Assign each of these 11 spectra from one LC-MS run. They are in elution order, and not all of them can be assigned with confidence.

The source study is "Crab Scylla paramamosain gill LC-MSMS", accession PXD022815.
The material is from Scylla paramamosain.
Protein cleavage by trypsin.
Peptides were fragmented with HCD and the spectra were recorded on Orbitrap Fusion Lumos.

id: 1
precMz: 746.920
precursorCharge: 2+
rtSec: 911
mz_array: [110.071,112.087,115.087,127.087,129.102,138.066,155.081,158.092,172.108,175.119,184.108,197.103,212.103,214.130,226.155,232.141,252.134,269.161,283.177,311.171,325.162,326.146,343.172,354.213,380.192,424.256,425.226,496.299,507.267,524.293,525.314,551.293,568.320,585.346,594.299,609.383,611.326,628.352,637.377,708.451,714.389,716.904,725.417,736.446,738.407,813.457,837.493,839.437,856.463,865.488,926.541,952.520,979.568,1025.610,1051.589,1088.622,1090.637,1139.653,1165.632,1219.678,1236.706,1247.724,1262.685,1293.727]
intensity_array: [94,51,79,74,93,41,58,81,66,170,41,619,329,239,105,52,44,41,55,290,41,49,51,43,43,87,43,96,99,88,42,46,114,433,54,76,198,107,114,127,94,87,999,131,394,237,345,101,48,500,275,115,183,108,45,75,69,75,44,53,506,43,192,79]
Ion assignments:
197.103  b2-17
865.488  b8
738.407  precursor-17^2
837.493  a8
311.171  internal PNV
214.130  b2
611.326  y5-17
1262.685  y11-17
175.119  y1
736.446  b7
708.451  a7
952.520  y8-17
637.377  b6
628.352  y5
839.437  y7-17
507.267  b5-17
496.299  a5
524.293  b5
424.256  internal PNVI
158.092  y1-17
609.383  a6
232.141  y2
343.172  y3-17
112.087  immonium R-17
856.463  y7
1051.589  y9-17
1165.632  y10-17
425.226  b4
Ranking: {"GRPNVIVEPK(+43.01)QGR": "85%", "something else": "15%"}
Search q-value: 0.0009

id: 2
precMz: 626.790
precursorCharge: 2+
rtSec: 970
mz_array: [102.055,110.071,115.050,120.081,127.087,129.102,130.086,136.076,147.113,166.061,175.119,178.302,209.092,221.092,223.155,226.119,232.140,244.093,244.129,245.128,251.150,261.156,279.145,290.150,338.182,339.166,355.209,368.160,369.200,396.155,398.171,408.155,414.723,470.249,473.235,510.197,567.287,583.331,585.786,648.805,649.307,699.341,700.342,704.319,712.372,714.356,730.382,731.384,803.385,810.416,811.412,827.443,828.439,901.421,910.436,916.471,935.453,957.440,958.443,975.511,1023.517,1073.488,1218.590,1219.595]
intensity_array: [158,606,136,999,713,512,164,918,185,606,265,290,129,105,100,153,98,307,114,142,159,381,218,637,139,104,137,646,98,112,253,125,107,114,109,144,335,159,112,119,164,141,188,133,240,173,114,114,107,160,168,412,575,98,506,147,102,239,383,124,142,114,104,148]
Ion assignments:
110.071  immonium H
166.061  b1
910.436  y8-64
175.119  y1
712.372  y6
957.440  b8-64
279.145  b2
251.150  a2
583.331  y5
102.055  immonium E
1023.517  y9-64
470.249  y4
232.140  y2
369.200  y3
Ranking: {"(+27.99)-HLM(+15.99)DELTHGR": "70%", "something else": "30%"}

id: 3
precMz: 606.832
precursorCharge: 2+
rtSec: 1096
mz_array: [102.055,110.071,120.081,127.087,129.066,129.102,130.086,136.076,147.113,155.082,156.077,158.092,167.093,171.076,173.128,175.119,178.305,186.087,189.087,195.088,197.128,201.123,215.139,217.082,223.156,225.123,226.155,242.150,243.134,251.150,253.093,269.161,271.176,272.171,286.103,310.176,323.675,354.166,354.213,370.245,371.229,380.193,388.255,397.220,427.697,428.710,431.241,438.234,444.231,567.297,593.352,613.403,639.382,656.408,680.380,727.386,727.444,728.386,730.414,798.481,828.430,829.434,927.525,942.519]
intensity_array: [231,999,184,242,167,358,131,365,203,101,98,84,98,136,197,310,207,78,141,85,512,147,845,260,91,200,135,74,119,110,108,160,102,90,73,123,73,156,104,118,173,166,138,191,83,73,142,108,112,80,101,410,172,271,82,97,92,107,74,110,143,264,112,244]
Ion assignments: nothing assigned
Ranking: no peptide assigned

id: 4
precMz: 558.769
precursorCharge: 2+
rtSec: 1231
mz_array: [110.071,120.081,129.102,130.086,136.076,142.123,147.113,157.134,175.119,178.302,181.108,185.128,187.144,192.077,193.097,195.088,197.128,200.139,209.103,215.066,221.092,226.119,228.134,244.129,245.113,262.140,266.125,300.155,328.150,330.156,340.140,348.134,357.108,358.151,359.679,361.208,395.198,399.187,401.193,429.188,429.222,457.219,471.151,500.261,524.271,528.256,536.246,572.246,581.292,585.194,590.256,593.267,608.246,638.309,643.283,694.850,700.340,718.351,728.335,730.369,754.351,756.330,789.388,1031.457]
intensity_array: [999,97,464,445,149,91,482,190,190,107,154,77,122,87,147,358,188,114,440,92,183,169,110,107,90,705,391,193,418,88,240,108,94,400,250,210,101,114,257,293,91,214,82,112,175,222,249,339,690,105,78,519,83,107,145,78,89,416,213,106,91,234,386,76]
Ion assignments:
110.071  immonium H
262.140  y2
581.292  y5
593.267  b6
147.113  y1
129.102  y1-18
130.086  y1-17
209.103  internal AH
328.150  b3
718.351  y6
358.151  internal HGY
266.125  internal AHG
789.388  y7
195.088  internal HG
429.188  internal AHGY
359.679  y6^2
536.246  b5
756.330  b7
457.219  internal HGYV
728.335  a7
361.208  y3
300.155  a3
157.134  internal AI-28
221.092  internal GY
524.271  y4
181.108  internal AH-28
136.076  immonium Y
193.097  internal GY-28
399.187  b4
244.129  y2-18
395.198  y7^2
215.066  b2
245.113  y2-17
700.340  y6-18
185.128  internal AI
Ranking: {"(+27.99)-DAIAHGYVDK": "90%"}
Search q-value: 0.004

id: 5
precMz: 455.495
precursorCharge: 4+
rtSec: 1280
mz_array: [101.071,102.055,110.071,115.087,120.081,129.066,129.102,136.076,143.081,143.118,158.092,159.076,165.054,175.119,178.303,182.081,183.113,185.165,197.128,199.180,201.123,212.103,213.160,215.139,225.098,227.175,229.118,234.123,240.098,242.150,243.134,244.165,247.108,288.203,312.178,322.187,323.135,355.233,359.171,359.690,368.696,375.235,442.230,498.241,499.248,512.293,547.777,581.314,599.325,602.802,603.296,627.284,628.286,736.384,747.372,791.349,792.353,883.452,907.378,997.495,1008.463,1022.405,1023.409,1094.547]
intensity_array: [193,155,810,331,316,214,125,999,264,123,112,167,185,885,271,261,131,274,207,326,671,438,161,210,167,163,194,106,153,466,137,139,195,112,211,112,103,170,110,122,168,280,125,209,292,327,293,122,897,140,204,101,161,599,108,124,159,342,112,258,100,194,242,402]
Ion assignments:
599.325  y5
175.119  y1
110.071  immonium H
201.123  internal TV
736.384  y6
242.150  b3
212.103  internal PN
1094.547  y9
883.452  y7
115.087  a2
512.293  y4
199.180  internal LL-28
120.081  immonium F
547.777  y9^2
499.248  y8^2
375.235  y3
185.165  internal VL-28
143.081  b2
997.495  y8
215.139  internal LE-28
603.296  y10-17^2
101.071  immonium Q
355.233  b4
368.696  y6^2
225.098  internal HS
227.175  internal LL
213.160  internal VL
102.055  immonium E
602.802  y10-18^2
243.134  internal LE
183.113  internal TV-18
442.230  y7^2
359.690  y6-18^2
581.314  y5-18
158.092  y1-17
359.171  internal PNF
Ranking: {"AAVLLEQPNFHSHTVR": "99%"}
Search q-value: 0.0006

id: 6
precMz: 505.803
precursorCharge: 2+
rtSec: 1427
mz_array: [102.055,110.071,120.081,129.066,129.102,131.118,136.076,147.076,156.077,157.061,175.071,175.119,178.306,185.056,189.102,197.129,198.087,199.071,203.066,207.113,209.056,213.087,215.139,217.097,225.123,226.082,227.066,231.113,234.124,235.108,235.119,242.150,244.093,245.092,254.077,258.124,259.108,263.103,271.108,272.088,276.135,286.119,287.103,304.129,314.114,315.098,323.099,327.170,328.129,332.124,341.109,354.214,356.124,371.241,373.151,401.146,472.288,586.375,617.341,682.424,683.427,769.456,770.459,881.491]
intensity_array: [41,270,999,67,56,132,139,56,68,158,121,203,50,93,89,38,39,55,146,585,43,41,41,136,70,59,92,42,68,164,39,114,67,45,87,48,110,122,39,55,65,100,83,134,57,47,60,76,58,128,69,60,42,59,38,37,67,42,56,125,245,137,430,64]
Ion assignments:
175.119  y1
769.456  y7
682.424  y6
242.150  b2
225.123  b2-17
472.288  y4
354.214  y3-17
371.241  y3
Ranking: {"LQSPLTPVR": "80%", "something else": "20%"}

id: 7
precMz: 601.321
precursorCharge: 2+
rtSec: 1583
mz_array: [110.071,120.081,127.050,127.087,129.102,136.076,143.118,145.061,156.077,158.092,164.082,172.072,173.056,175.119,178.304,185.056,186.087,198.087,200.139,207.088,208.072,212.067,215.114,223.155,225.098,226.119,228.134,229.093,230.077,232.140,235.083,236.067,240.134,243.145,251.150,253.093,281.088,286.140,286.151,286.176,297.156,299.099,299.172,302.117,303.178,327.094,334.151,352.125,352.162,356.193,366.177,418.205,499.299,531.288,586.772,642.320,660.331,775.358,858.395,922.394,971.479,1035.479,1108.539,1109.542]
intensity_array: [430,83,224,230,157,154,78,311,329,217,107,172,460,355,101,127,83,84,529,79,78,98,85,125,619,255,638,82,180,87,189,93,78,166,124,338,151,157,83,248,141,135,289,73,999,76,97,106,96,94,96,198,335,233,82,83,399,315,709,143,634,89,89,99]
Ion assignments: nothing assigned
Ranking: no confident match

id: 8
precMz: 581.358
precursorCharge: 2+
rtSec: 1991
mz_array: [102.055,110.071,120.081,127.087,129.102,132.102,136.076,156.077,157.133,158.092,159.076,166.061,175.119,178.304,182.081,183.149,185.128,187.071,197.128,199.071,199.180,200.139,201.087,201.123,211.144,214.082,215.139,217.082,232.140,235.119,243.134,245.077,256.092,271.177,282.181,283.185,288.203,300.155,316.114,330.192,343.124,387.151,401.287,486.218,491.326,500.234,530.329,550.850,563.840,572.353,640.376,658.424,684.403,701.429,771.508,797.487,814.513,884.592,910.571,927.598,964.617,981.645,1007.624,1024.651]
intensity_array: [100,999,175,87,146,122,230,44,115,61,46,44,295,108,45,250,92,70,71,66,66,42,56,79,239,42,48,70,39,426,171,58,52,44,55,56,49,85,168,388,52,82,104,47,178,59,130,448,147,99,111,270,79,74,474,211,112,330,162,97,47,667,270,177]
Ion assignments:
110.071  immonium H
235.119  b2
330.192  b3-18
175.119  y1
1007.624  y8-17
797.487  y6-17
1024.651  y8
910.571  y7-17
530.329  y4
814.513  y6
401.287  y3
102.055  immonium E
572.353  precursor-18^2
927.598  y7
684.403  y5-17
701.429  y5
158.092  y1-17
288.203  y2
271.177  y2-17
Ranking: {"HPLIK(+43.01)ELLR": "85%", "something else": "15%"}
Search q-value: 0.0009

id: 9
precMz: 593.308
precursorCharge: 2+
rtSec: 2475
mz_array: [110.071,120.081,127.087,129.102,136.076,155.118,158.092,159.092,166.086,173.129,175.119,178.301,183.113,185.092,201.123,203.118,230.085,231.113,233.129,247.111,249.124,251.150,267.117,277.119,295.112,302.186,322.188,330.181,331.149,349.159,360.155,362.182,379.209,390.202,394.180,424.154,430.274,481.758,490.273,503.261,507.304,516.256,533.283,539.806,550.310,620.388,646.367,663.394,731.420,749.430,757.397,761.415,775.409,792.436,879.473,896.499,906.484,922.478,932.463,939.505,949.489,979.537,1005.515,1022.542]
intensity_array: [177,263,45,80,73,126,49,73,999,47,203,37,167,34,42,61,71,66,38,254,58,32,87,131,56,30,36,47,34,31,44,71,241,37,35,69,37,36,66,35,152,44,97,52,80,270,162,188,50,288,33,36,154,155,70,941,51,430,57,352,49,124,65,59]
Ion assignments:
922.478  y7-17
939.505  y7
120.081  immonium F
247.111  b2
379.209  y3
175.119  y1
663.394  y5
183.113  b2-64
646.367  y5-17
792.436  y6
775.409  y6-17
533.283  y4-17
550.310  y4
362.182  y3-17
424.154  internal M(+15.99)FE
1022.542  y8-64
158.092  y1-17
330.181  b3-64
390.202  internal FEL
322.188  y2
394.180  b3
Ranking: {"VM(+15.99)FELK(+43.01)GFR": "90%"}
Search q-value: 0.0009

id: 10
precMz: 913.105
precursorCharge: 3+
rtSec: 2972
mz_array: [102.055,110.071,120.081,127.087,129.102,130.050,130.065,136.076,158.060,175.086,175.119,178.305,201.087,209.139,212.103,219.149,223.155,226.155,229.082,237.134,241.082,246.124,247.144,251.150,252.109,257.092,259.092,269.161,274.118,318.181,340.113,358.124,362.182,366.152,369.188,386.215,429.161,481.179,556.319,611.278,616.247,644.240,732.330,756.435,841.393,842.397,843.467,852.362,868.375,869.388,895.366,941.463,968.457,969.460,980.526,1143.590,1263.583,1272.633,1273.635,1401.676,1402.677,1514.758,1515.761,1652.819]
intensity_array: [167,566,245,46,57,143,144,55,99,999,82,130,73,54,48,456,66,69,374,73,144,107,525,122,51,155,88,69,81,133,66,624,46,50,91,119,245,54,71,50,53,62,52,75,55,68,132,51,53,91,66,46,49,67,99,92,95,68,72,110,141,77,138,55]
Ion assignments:
358.124  b3
110.071  immonium H
229.082  b2
429.161  b4
102.055  immonium E
1402.677  y12 iso1
1515.761  y13 iso1
843.467  y8
386.215  y3
1401.676  y12
980.526  y9
1143.590  y10
369.188  y3-17
175.119  y1
1514.758  y13
756.435  y7
201.087  a2
1273.635  y11 iso1
556.319  y5
1272.633  y11
340.113  b3-18
136.076  immonium Y
Ranking: {"(+27.99)-AEEALASGSELHLEEYHSSLGLPNR": "85%", "something else": "15%"}
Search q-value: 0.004

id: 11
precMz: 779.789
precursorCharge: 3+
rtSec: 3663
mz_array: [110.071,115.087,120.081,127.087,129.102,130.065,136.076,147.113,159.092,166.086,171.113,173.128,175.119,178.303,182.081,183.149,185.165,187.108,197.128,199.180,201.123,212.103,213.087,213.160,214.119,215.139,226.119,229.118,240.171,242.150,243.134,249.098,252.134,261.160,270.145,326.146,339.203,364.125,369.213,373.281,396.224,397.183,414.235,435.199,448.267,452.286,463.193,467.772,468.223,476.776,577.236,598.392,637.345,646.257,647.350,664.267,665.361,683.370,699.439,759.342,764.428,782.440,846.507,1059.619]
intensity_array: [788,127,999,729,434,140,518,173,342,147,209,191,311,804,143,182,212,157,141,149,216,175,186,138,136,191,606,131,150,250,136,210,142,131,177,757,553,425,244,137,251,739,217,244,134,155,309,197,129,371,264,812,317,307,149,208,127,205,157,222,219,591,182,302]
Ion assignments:
120.081  immonium F
598.392  y5
782.440  b7
339.203  internal PQL
129.102  y1-18
476.776  b9^2
1059.619  y10
396.224  b3-18
242.150  internal IGA
369.213  internal PTAV
764.428  b7-18
414.235  b3
683.370  b6
467.772  b9-18^2
215.139  a2
846.507  y7
270.145  internal PTA
147.113  y1
699.439  y6
452.286  internal PQLL
252.134  internal PTA-18
373.281  y3
214.119  internal AAA
243.134  b2
448.267  b8^2
665.361  b6-18
Ranking: {"ELK(+43.01)PTAVIGAAAIGGVFTPQLLK": "85%", "something else": "15%"}